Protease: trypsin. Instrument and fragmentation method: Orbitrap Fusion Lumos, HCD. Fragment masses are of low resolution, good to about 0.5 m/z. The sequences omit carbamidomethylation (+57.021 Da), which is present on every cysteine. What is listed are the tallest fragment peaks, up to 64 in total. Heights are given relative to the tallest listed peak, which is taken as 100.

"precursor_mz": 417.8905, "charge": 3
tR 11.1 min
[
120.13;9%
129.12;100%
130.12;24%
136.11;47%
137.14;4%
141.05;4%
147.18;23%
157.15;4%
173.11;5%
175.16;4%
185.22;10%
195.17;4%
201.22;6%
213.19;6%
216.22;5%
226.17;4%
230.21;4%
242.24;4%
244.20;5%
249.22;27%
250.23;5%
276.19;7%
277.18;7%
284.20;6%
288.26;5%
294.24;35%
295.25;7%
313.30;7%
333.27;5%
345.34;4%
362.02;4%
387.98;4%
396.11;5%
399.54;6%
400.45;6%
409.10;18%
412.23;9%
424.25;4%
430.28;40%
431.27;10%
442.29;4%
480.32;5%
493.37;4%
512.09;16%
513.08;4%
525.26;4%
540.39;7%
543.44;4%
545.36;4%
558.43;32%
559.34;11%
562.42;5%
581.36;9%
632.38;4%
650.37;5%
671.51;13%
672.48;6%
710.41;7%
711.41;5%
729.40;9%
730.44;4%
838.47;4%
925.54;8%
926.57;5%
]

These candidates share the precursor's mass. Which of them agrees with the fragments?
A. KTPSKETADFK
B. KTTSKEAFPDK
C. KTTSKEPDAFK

Answer: A (KTPSKETADFK). Matches among the b and y ions: 12 for A, 4 for B and 6 for C.

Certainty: near certain, 99%
Matched peaks: y1-H2O+ at 129.12; y2+ at 294.24; y1+ at 147.18; y3+ at 409.10; y9++ at 512.09; b6+ at 671.51; y5+ at 581.36; immonium F at 120.13; precursor-H2O+++ at 412.23; y8+ at 925.54; y2-NH3+ at 277.18; y6+ at 710.41; b2-NH3+ at 213.19; b6+ M+1 at 672.48; y4+ at 480.32; y8+ M+1 at 926.57; y10++ at 562.42; y7+ at 838.47; b2+ at 230.21